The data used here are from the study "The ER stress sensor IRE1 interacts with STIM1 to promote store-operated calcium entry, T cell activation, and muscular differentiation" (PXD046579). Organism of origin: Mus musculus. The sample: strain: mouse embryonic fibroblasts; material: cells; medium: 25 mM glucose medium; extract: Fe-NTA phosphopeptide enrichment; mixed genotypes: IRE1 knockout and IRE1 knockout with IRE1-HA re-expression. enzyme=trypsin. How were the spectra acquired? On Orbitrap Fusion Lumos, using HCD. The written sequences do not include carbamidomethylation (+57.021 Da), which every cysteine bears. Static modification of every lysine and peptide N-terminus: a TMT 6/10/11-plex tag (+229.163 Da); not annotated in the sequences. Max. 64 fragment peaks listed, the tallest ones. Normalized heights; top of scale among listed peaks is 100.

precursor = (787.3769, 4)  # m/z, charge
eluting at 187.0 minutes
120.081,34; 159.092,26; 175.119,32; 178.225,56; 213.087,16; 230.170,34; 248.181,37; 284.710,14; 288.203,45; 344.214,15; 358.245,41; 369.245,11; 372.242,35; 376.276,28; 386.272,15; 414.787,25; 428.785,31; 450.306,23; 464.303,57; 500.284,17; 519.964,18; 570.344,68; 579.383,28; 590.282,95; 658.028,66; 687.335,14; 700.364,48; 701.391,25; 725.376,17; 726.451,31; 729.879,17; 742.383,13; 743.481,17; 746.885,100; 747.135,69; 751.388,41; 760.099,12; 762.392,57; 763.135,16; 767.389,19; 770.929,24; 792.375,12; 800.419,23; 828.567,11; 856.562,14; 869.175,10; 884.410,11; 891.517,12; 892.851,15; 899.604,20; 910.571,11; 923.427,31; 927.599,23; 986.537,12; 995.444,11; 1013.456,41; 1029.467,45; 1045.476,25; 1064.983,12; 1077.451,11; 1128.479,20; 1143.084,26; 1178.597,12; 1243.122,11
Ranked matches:
- RPLFLAPDFDRWLDES[Phospho]DAEM[Oxidation]ELR (0.99)
Elemental formula: C134[13C]4H210N34[15N]O45PS
Calculated mass: 3145.4783 Da
Intensity explained: 44%
Bond coverage: 10 of 22
Taxon: Mus musculus
Stretches of unproven order: P2-F4, P7-D8, F9-D10, W12-D14, E15-E21
Ions assigned:
m/z 120.081: imm F
m/z 159.092: imm W
m/z 175.119: y1+
m/z 230.170: intact tag
m/z 288.203: y2+
m/z 372.242: b4++
m/z 386.272: b1+
m/z 428.785: b5++
m/z 464.303: b6++
m/z 500.284: y4-CH4SO+
m/z 519.964: b11+++
m/z 570.344: b8++
m/z 579.383: b3-NH3+
m/z 658.028: b14+++
m/z 700.364: y6-CH4SO+
m/z 701.391: b10++
m/z 726.451: b4-NH3+
m/z 743.481: b4+
m/z 770.929: b11-NH3++
m/z 828.567: a5+
m/z 856.562: b5+
m/z 899.604: a6+
m/z 910.571: b6-NH3+
m/z 927.599: b6+
m/z 986.537: b14++
m/z 1077.451: y9-H3PO4+
m/z 1143.084: b17-H3PO4++
m/z 1178.597: b18-H3PO4++
m/z 1243.122: b19-H3PO4++